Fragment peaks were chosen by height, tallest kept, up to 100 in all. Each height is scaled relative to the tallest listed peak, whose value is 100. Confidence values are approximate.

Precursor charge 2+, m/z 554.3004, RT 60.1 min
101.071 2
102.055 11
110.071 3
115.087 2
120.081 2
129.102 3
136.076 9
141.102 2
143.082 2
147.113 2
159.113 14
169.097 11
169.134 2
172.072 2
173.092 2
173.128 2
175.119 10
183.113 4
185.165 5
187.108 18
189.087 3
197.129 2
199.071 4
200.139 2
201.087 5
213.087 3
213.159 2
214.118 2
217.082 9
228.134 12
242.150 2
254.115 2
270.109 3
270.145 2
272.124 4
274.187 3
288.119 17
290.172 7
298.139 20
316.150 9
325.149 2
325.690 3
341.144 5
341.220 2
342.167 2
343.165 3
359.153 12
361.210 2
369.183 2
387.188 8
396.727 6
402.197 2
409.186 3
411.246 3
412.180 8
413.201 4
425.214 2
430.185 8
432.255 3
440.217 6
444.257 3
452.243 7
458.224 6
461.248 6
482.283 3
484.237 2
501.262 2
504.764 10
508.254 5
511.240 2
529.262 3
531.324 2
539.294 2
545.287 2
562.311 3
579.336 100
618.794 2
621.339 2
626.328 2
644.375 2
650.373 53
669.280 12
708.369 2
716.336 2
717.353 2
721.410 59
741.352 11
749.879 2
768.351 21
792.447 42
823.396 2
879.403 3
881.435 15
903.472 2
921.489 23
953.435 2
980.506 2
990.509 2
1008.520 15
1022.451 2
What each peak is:
- y1 +R, 175.119
- y2 +V, 274.187
- y3 +H, 411.246
- y4 +A, 482.283
- y5 +P, 579.336
- y5^2, 290.172
- y6 +A, 650.373
- y6^2, 325.690
- y7 +A, 721.410
- y7^2, 361.210
- y8 +A, 792.447
- y8^2, 396.727
- y9 +E, 921.489
- y9^2, 461.248
- y10 +S, 1008.520
- y10^2, 504.764
- b2 +VS, 187.108
- b3 +E, 316.150
- b4 +A, 387.188
- b5 +A, 458.224
- b6 +A, 529.262
- y5-NH3, 562.311
- y9-H2O, 903.472
- y9-H2O^2, 452.243
- y10-H2O, 990.509
- b2-H2O, 169.097
- b3-H2O, 298.139
- b5-H2O, 440.217
- a2, 159.113
- int(AA-CO), 115.087
- int(AA), 143.082
- int(EA-CO), 173.092
- int(SE-CO), 189.087
- int(SE-H2O), 199.071
- int(EA), 201.087
- int(AAA), 214.118
- int(SE), 217.082
- int(EAA-H2O), 254.115
- int(SEA-H2O), 270.109
- int(EAA), 272.124
- int(SEA), 288.119
- int(SEAA), 359.153
- immonium E, 102.055
- immonium H, 110.071
Best match: VSEAAAPAHVR [99%]
Elemental formula: C47H78N16O15
Calculated mass: 1106.5833 Da
Mass error: +2.7 ppm
Bonds covered: 10 of 10
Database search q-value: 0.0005
Protein match: Small ribosomal subunit protein uS9 (rpsI, Q1MIP3)
Position in protein: 13-23
Taxon: Rhizobium johnstonii

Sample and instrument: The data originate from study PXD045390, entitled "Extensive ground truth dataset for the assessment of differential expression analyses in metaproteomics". Cleavage enzyme: trypsin. The mass spectrometer used was Orbitrap Exploris 480, with HCD as the fragmentation method.